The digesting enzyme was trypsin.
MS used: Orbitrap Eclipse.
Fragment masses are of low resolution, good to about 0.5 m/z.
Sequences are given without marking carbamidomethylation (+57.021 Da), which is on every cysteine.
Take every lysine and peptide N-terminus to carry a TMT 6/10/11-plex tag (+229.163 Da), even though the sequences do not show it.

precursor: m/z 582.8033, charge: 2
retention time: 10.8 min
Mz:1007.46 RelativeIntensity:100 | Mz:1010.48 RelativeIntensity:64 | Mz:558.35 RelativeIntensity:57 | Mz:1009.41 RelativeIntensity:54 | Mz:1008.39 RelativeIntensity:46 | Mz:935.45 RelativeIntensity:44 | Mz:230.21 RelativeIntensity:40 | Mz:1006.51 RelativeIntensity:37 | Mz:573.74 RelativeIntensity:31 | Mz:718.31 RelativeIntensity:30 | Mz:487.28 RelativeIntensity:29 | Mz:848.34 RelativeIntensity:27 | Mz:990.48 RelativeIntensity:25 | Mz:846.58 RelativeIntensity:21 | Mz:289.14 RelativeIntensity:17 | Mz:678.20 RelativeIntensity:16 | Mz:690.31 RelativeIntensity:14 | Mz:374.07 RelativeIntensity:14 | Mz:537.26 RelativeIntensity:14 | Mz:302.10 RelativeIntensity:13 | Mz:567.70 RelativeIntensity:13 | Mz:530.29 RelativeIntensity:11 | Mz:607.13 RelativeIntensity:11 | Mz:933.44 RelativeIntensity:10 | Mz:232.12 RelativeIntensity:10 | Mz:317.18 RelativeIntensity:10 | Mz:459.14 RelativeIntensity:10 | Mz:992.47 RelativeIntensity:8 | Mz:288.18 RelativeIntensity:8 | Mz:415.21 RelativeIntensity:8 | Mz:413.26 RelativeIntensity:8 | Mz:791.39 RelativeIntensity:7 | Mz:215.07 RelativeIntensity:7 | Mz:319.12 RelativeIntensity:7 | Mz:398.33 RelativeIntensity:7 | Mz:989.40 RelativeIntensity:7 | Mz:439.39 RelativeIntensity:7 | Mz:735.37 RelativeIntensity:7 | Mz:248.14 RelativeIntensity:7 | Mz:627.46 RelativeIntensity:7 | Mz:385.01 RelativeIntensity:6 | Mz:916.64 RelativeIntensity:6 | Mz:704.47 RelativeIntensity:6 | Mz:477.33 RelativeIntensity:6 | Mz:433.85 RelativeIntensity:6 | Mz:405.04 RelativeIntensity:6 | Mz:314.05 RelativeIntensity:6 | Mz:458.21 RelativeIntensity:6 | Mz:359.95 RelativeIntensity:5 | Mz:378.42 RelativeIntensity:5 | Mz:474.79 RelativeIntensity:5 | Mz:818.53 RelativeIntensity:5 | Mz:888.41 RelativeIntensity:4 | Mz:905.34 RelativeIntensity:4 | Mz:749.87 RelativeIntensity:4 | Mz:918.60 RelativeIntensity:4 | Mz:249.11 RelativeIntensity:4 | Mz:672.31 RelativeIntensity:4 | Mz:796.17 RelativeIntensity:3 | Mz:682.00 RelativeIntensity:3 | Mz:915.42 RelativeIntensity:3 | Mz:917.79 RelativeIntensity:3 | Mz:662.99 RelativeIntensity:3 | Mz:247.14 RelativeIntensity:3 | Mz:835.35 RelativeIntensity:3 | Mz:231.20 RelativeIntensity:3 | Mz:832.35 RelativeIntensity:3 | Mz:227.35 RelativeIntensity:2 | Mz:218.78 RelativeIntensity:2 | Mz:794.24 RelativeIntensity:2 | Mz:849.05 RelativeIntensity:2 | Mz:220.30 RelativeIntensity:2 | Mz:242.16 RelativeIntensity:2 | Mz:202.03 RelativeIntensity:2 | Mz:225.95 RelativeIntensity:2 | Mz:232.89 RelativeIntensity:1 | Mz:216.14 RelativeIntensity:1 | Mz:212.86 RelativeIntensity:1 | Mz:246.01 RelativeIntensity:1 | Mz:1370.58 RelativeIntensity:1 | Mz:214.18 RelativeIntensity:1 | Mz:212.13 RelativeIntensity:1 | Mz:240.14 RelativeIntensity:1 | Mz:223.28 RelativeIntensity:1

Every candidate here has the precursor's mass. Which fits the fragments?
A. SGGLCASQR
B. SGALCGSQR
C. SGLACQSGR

The peptide is SGLACQSGR (C). Matched b and y ions stand at 7 for A, 8 for B and 14 for C.

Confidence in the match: very strong, 99%
Peak labels:
558.35,b4
573.74,parent-H2O++
718.31,b5
487.28,b3
848.34,y8
990.48,b8
846.58,b6
289.14,a1
678.20,y6
690.31,a5
374.07,b2
302.10,y3-NH3
530.29,a4
607.13,y5
933.44,b7
232.12,y2
317.18,b1
459.14,a3
791.39,y7
319.12,y3
915.42,b7-H2O